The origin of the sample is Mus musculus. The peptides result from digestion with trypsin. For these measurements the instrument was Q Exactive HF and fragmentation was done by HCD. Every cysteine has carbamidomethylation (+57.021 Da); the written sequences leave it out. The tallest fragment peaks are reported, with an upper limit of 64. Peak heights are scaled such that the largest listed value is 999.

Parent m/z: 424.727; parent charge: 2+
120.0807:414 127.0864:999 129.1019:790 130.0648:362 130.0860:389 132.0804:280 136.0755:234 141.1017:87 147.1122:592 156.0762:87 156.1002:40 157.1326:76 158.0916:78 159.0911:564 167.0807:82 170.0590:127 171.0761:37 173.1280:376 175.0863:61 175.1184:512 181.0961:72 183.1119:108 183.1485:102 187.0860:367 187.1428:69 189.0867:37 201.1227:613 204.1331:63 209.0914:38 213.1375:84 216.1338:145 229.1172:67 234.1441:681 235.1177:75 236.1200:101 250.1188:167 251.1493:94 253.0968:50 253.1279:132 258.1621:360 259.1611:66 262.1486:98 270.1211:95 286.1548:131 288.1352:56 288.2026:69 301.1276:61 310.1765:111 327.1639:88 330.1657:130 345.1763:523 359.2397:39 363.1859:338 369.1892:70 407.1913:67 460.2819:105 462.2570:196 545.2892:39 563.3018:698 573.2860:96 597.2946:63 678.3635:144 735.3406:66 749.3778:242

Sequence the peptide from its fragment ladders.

Precursor (2+) at m/z 424.727: neutral mass 847.439 Da.

The y series is read from the C-terminus and starts from water plus a proton (19.018):
y1 147.1122: +128.0944 = K
y2 234.1441: +87.0319 = S
y3 363.1859: +129.0418 = E
y4 462.2570: +99.0711 = V
y5 563.3018: +101.0448 = T
y6 749.3778: +186.0760 = W
End of the y ladder to MH+: 99.07 = V

The match is the peptide VWTVESK. Its calculated mass is 847.444 Da.

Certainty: 99%
Fragment assignments:
m/z 129.1019: y1-H2O
m/z 563.3018: y5
m/z 234.1441: y2
m/z 147.1122: y1
m/z 159.0911: imm W
m/z 345.1763: y3-H2O
m/z 130.0860: y1-NH3
m/z 258.1621: a2
m/z 363.1859: y3
m/z 749.3778: y6
m/z 462.2570: y4
m/z 216.1338: y2-H2O
m/z 286.1548: b2
m/z 330.1657: internal TVE
m/z 369.1892: b3-H2O
m/z 545.2892: y5-H2O